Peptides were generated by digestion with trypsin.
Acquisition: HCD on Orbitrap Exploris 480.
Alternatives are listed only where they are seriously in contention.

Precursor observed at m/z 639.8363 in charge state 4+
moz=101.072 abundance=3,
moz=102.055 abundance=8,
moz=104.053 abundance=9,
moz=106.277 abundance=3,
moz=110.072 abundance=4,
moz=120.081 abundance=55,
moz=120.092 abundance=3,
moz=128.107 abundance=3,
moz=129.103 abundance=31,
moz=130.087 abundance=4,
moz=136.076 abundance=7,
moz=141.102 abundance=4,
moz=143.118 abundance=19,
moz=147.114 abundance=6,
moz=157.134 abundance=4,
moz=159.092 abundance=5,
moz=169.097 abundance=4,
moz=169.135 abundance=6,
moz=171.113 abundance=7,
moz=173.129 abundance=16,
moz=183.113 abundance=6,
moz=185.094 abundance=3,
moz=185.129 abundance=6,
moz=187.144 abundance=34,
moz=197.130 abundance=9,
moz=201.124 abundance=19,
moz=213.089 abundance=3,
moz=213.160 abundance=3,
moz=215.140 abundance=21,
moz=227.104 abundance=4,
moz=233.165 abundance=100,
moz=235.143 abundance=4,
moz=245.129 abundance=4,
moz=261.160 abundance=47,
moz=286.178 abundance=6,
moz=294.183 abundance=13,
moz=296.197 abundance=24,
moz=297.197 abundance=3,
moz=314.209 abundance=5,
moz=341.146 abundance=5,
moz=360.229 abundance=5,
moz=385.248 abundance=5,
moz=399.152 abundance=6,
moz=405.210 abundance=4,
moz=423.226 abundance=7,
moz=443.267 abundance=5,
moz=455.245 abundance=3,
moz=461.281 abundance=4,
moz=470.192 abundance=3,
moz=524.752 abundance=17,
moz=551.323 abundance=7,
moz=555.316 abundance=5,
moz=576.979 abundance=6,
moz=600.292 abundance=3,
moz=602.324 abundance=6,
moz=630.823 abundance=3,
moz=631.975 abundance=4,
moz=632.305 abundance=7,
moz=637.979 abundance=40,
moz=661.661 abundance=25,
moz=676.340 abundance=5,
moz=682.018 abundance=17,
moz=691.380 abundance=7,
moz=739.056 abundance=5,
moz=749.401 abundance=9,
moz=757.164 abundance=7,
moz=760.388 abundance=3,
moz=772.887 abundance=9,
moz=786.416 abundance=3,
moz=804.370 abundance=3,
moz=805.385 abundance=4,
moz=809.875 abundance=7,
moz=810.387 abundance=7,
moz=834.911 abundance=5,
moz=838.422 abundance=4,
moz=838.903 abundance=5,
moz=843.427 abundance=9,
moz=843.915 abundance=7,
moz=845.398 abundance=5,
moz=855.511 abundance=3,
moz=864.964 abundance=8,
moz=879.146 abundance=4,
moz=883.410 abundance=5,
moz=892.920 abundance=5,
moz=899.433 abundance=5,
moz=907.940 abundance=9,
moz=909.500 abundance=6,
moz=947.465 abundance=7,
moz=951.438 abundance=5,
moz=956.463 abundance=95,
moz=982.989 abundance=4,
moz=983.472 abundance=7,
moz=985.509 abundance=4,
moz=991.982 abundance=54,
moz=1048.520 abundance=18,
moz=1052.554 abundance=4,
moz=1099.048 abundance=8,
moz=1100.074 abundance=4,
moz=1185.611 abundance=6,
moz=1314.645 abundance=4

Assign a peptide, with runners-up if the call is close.
FIVTIAPENEKEFENLMKEFK
Estimated confidence: 0.99

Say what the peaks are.
  147.114 y1
  294.183 y2
  423.226 y3
  551.323 y4
  909.500 y7
  455.245 y7 2+
  1185.611 y9
  1314.645 y10
  843.427 y13 2+
  907.940 y14 2+
  956.463 y15 2+
  637.979 y15 3+
  991.982 y16 2+
  661.661 y16 3+
  1048.520 y17 2+
  1099.048 y18 2+
  261.160 b2
  360.229 b3
  461.281 b4
  129.103 y1-H2O
  130.087 y1-NH3
  405.210 y3-H2O
  834.911 y13-NH3 2+
  899.433 y14-NH3 2+
  947.465 y15-H2O 2+
  982.989 y16-H2O 2+
  983.472 y16-NH3 2+
  443.267 b4-H2O
  233.165 a2
  141.102 internal AP-CO
  157.134 internal IA-CO
  169.097 internal AP
  173.129 internal VT-CO
  183.113 internal VT-H2O
  185.129 internal IA
  187.144 internal TI-CO
  197.130 internal TI-H2O
  201.124 internal VT
  213.160 internal IV
  215.140 internal TI
  227.104 internal PE
  286.178 internal TIA
  296.197 internal IVT-H2O
  314.209 internal IVT
  341.146 internal PEN
  385.248 internal VTIA
  470.192 internal PENE
  102.055 Imm-E
  104.053 Imm-M
  120.081 Imm-F

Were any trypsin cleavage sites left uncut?
The sequence shows 2: after K11 and K18.

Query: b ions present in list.
b2, b3 and b4.